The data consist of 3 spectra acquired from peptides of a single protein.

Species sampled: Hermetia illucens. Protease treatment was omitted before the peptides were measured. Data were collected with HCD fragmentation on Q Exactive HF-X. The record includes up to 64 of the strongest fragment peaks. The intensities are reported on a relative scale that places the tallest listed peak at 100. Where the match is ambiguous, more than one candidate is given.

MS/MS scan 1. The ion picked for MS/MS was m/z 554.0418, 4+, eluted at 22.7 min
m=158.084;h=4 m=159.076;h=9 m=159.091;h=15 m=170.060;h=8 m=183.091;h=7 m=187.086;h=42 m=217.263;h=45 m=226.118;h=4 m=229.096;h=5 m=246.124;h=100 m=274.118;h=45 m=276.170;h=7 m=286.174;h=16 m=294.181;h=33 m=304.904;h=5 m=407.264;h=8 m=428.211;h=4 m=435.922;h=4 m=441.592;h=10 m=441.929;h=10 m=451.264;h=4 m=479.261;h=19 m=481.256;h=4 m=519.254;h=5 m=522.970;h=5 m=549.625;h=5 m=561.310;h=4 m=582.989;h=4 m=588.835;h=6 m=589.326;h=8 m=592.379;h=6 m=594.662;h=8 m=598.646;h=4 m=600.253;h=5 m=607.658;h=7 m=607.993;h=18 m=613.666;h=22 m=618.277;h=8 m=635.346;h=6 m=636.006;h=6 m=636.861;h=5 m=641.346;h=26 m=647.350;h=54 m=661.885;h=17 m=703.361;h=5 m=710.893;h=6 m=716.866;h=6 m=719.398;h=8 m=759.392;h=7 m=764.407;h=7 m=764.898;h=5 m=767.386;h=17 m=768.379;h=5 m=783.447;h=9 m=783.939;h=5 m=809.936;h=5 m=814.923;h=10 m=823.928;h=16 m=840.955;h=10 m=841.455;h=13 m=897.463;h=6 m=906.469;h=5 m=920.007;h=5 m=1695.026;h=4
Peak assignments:
int TG: 159.08
imm(W): 159.09
a2+: 246.12
b2+: 274.12
y2-H2O+: 276.17
y2+: 294.18
y3+: 407.26
y11+++: 441.59
y11+++ isotope: 441.93
y5+: 592.38
y15+++: 594.66
y16+++: 613.67
y17+++: 647.35
y11++: 661.89
y12-NH3++: 710.89
y12++: 719.40
y13++: 783.45
y14++: 840.96
y14++ isotope: 841.46
y16++: 920.01
Sequence: SWTGTDKDGRKFNQGKIFK (confidence 99%)

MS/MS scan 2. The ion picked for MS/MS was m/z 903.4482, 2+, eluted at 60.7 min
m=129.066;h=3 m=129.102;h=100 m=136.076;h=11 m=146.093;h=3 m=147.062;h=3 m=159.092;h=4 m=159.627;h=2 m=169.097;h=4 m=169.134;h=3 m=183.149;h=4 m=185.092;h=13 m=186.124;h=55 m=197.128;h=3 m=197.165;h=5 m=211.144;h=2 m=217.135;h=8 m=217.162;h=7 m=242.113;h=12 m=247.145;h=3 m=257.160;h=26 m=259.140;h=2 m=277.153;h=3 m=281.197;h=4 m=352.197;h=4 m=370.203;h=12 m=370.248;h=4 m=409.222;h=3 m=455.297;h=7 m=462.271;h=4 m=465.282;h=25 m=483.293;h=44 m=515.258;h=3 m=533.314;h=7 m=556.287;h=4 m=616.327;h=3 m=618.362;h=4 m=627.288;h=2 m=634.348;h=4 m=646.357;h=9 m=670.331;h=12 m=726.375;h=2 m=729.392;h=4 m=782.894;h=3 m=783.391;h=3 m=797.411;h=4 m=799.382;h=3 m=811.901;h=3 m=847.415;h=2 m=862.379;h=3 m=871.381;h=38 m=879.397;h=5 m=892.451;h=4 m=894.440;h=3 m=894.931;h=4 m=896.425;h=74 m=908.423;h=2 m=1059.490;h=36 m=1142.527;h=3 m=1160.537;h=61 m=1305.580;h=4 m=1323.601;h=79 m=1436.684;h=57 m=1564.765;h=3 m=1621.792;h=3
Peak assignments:
int AG: 129.07
imm(Y): 136.08
b2+: 185.09
int GK: 186.12
b3+: 242.11
int AGK: 257.16
int LY: 277.15
b4-H2O+: 352.20
int AGKL: 370.25
y3+: 409.22
a5+: 455.30
int GKLY: 462.27
b5-H2O+: 465.28
b5+: 483.29
y4+: 556.29
a6+: 618.36
b6+: 646.36
y5+: 670.33
b7-H2O+: 729.39
y12++: 782.89
y12++ isotope: 783.39
y7-NH3+: 879.40
b8-H2O+: 892.45
p-H2O++: 894.44
p-NH3++: 894.93
y7+: 896.43
y8+: 1059.49
y9-H2O+: 1142.53
y9+: 1160.54
y10-H2O+: 1305.58
y10+: 1323.60
y11+: 1436.68
y13+: 1621.79
Sequence: [+42.0106]-AAGKLYTYPENFRAY (confidence 99%)

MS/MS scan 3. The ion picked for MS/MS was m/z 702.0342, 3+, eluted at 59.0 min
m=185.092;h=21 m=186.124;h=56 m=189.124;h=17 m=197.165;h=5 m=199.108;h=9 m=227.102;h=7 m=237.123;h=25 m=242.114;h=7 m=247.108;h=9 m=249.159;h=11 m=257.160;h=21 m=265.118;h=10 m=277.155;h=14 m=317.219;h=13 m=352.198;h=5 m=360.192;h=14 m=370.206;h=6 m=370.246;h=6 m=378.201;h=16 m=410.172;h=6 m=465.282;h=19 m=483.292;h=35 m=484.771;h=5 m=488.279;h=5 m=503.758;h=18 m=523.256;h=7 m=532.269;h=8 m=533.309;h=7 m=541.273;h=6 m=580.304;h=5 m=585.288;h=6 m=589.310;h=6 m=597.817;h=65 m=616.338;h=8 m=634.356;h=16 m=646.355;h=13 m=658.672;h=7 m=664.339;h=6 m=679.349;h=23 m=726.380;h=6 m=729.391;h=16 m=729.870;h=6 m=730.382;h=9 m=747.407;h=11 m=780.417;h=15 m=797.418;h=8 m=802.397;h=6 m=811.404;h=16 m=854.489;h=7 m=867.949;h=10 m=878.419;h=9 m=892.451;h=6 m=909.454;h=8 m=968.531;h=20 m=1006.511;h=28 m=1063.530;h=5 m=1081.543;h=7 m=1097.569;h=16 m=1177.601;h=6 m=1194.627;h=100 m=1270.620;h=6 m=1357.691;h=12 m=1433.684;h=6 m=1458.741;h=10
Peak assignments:
b2+: 185.09
int GK: 186.12
y2+: 189.12
int PE-CO: 199.11
int PE: 227.10
int YT-CO: 237.12
b3+: 242.11
int YT-H2O: 247.11
int LY-CO: 249.16
int AGK: 257.16
int YT: 265.12
int LY: 277.16
y3+: 317.22
b4-H2O+: 352.20
int LYT-H2O: 360.19
b4+: 370.21
int AGKL: 370.25
int LYT: 378.20
b5-H2O+: 465.28
b5+: 483.29
y8++: 484.77
y10-NH3++: 589.31
y10++: 597.82
b6+: 646.36
y11++: 679.35
b7-H2O+: 729.39
y12++: 729.87
b7-NH3+: 730.38
b7+: 747.41
y13-H2O++: 802.40
y13++: 811.40
y7+: 854.49
y14++: 867.95
b8-H2O+: 892.45
y8+: 968.53
y9+: 1097.57
y10-NH3+: 1177.60
y10+: 1194.63
y11+: 1357.69
y12+: 1458.74
Sequence: [+42.0106]-AAGKLYTYPENFRAYKGL (confidence 99%)

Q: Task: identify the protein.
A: Elongation factor 1-gamma (HERILL_LOCUS8204, A0A7R8UQX2).

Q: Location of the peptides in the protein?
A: AAGKLYTYPENFRAY (2-16), AAGKLYTYPENFRAYKGL (2-19), SWTGTDKDGRKFNQGKIFK (403-421).

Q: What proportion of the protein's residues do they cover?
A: Residues covered: 37; residues in the protein: 421; coverage: 9%.